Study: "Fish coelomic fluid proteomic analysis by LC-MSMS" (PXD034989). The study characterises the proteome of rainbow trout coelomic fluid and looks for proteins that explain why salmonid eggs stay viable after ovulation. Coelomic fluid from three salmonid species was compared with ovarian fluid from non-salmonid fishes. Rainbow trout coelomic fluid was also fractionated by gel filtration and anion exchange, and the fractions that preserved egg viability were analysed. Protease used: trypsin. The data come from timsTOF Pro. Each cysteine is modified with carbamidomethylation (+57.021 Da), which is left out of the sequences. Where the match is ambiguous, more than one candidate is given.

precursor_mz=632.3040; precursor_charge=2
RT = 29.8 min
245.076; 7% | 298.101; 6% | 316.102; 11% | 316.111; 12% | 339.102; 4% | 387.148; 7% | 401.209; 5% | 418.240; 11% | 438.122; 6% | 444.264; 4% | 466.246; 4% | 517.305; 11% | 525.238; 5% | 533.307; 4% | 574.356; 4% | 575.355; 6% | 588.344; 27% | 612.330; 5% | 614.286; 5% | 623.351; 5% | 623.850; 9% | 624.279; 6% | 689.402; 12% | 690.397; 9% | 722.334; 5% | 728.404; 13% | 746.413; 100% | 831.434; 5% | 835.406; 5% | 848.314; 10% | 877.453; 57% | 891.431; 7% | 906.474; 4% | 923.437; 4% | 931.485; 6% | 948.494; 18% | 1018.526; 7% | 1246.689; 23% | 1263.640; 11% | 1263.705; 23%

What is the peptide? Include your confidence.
{"EDAAMGTAVGSVR": "secure, 99%"}

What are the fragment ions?
y8 (746.413); y9 (877.453); y6 (588.344); y10 (948.494); y8-H2O (728.404); y7 (689.402); b3 (316.111); y4 (418.240); y5 (517.305); b2 (245.076); b4 (387.148); b3-H2O (298.101); y4-NH3 (401.209)

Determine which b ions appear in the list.
b2, b3 and b4.